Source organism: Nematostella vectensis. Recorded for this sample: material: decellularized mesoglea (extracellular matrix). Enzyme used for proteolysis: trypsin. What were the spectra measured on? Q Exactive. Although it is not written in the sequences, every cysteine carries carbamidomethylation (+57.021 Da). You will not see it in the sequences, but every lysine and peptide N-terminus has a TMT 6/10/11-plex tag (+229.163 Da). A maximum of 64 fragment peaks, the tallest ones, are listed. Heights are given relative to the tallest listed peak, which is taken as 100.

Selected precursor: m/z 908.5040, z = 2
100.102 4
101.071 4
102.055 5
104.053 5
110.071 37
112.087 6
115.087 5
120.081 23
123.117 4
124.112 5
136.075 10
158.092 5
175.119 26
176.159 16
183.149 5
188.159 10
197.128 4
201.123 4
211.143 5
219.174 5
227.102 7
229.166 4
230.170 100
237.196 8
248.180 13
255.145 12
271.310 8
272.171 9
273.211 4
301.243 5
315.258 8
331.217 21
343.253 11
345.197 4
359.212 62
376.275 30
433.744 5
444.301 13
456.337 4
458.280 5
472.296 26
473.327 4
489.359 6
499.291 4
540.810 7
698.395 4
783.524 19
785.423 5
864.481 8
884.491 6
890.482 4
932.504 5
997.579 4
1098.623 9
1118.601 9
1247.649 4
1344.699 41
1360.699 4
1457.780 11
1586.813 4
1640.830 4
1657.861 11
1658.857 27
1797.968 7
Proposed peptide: ELPESVLTMMLAPR
Match confidence: 99%
Precursor mass error: +5.4 ppm
Bond coverage: 11 of 13
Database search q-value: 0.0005
Neutral mass: 1814.993 Da
Stretches of unproven order: L11-A12
Fragment ions:
100.102 4 ?
101.071 4 ?
102.055 5 immonium E
104.053 5 immonium M
110.071 37 ?
112.087 6 immonium R-NH3
115.087 5 ?
120.081 23 ?
123.117 4 ?
124.112 5 ?
136.075 10 ?
158.092 5 y1-NH3+
175.119 26 y1+
176.159 16 ?
183.149 5 ?
188.159 10 ?
197.128 4 ?
201.123 4 ?
211.143 5 ?
219.174 5 ?
227.102 7 ?
229.166 4 ?
230.170 100 tag ion
237.196 8 ?
248.180 13 ?
255.145 12 y2-NH3+
271.310 8 ?
272.171 9 y2+
273.211 4 ?
301.243 5 ?
315.258 8 ?
331.217 21 a1+
343.253 11 ?
345.197 4 ?
359.212 62 b1+
376.275 30 ?
433.744 5 ?
444.301 13 a2+
456.337 4 ?
458.280 5 ?
472.296 26 b2+
473.327 4 ?
489.359 6 ?
499.291 4 ?
540.810 7 ?
698.395 4 b4+
783.524 19 ?
785.423 5 b5+
864.481 8 ?
884.491 6 b6+
890.482 4 ?
932.504 5 y8+
997.579 4 b7+
1098.623 9 b8+
1118.601 9 y10+
1247.649 4 y11+
1344.699 41 y12+
1360.699 4 b10+
1457.780 11 y13+
1586.813 4 ?
1640.830 4 ?
1657.861 11 ?
1658.857 27 ?
1797.968 7 ?